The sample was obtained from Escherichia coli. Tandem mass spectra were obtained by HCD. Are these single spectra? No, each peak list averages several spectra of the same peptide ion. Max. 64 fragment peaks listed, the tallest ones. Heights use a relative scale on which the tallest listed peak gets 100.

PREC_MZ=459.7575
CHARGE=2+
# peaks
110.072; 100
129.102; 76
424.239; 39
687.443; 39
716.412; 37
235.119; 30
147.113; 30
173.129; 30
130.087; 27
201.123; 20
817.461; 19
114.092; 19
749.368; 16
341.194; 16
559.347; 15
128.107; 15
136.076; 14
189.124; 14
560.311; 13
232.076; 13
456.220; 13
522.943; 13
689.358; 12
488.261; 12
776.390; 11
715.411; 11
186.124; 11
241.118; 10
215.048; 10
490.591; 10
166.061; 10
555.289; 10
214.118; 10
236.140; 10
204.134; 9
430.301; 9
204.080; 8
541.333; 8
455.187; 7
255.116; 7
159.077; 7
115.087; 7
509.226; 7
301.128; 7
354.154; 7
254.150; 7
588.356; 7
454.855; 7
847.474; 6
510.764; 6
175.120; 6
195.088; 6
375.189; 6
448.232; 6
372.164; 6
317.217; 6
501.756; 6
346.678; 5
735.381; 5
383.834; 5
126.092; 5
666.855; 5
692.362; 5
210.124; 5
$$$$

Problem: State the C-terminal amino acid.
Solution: K (lysine).

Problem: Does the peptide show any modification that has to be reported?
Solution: Yes, the peptide carries carbamidomethylation on C2.

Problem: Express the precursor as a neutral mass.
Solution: Evaluating 2 × (m/z − 1.00728) gives 917.500 Da.

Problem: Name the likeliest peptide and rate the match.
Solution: AC[Carbamidomethyl]KELGIK
Match probability: 0.98

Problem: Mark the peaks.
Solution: y1 at 147.113, y3 at 317.217, y4 at 430.301, y5 at 559.347, y6 at 687.443, y7 at 847.474, y7^2 at 424.239, b2 at 232.076, y1-H2O at 129.102, y1-NH3 at 130.087, y5-H2O at 541.333, a2 at 204.080

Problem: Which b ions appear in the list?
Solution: b2.